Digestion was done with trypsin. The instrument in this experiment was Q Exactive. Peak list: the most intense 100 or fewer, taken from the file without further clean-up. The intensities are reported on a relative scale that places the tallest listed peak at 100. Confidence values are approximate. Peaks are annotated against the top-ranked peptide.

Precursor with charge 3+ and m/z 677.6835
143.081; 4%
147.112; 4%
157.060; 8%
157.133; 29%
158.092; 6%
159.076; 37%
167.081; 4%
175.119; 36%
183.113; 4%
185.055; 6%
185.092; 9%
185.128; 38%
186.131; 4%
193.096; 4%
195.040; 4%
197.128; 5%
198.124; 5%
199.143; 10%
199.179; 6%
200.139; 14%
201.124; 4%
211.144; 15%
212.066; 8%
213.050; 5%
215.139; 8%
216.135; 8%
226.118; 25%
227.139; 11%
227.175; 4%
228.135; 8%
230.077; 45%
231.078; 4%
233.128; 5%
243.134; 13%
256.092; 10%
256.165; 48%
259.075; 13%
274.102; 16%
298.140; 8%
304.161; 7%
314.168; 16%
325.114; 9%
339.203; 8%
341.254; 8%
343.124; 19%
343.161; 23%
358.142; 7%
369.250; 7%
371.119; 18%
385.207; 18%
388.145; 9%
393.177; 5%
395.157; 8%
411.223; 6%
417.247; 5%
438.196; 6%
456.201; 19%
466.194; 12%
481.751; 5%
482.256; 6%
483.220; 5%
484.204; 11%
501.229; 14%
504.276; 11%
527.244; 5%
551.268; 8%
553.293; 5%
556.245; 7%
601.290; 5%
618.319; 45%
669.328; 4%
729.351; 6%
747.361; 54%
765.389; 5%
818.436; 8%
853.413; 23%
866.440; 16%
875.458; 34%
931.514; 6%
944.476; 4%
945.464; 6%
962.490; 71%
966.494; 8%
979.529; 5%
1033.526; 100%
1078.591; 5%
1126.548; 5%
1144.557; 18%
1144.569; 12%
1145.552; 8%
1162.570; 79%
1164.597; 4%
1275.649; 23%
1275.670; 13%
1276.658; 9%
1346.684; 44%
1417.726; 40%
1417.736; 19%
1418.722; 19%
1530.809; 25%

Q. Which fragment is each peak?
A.
175.119 y1 +R
304.161 y2 +E
417.247 y3 +L
504.276 y4 +S
618.319 y5 +N
747.361 y6 +E
875.458 y7 +K
962.490 y8 +S
481.751 y8++
1033.526 y9 +A
1162.570 y10 +E
1275.649 y11 +I
1346.684 y12 +A
1417.726 y13 +A
1530.809 y14 +I
159.076 b2 +SA
274.102 b3 +D
388.145 b4 +N
501.229 b5 +L
158.092 y1-NH3
601.290 y5-NH3
729.351 y6-H2O
944.476 y8-H2O
945.464 y8-NH3
1144.557 y10-H2O
256.092 b3-H2O
371.119 b4-NH3
483.220 b5-H2O
484.204 b5-NH3
143.081 internal AA
157.133 internal IA-CO
183.113 internal SL-H2O
185.128 internal IA
198.124 internal SK-H2O
199.179 internal LI-CO
200.139 internal NL-CO
201.124 internal SL
215.139 internal IE-CO
216.135 internal SK
227.175 internal LI
228.135 internal NL
230.077 internal DN
243.134 internal IE
256.165 internal IAA
314.168 internal AIE
343.161 internal DNL
369.250 internal LIAA
385.207 internal AAIE
186.131 internal IA iso1
231.078 internal DN iso1
482.256 y8++ iso1
1145.552 y10-H2O iso1
1276.658 y11 iso1
1418.722 y13 iso1

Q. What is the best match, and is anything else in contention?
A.
* SADNLIAAIEASKENSLER (confidence 0.99)

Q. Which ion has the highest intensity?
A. m/z 1033.526 is identified as y9, representing the last 9 residues (ASKENSLER), charge 1+.

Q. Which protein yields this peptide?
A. DNA ligase (ligA, A0A0B6AHU1), residues 487 to 505.

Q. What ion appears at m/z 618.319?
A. It is y5 at m/z 618.319: the last 5 residues (NSLER), charge 1+.